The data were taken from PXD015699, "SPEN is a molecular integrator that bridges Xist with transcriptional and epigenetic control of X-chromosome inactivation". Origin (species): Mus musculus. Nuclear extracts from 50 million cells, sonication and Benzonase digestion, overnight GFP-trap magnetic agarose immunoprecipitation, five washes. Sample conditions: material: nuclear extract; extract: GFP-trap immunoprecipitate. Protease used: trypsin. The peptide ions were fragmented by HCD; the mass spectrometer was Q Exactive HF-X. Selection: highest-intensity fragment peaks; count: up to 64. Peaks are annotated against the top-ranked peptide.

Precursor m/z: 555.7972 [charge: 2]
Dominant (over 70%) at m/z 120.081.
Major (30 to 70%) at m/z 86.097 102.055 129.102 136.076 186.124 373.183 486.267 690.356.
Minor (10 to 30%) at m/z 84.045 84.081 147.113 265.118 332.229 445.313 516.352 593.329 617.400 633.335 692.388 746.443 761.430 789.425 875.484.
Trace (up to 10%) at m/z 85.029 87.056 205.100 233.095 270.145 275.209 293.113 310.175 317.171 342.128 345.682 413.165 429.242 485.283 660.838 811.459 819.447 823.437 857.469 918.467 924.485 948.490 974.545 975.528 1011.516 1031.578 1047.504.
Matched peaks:
y_1	147.113
y_2	310.175
y_5	593.329
y_7	823.437
y_8	924.485
y_9	1011.516
y_1-H2O	129.102
b_3-H2O	270.145
immonium K-NH3	84.081
immonium Y	136.076
Peptide: VSTMVPSVYK
Reliability: 90%
Close rivals: none close
Modifications: none; Molecular formula: C50H83N11O15S; Monoisotopic mass: 1109.5791 Da; Backbone bonds with an ion: 6 of 9; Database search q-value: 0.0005; Protein: Vasculin-like protein 1 (Gpbp1l1, Q6NZP2); Species: Mus musculus; Neutral mass: 1109.580 Da
Apparently also in the isolation window: RTDIFGVEETAIGKK, 3+, precursor 555.30. Ions: y_2 275.209, y_3 332.229, b_3 373.183, y_4 445.313, b_4 486.267, y_5 516.352, y_6 617.400, b_5 633.335, b_6 690.356, y_7 746.443, b_7 789.425, y_8 875.484, b_8 918.467, y_9 974.545, y_10 1031.578, b_9 1047.504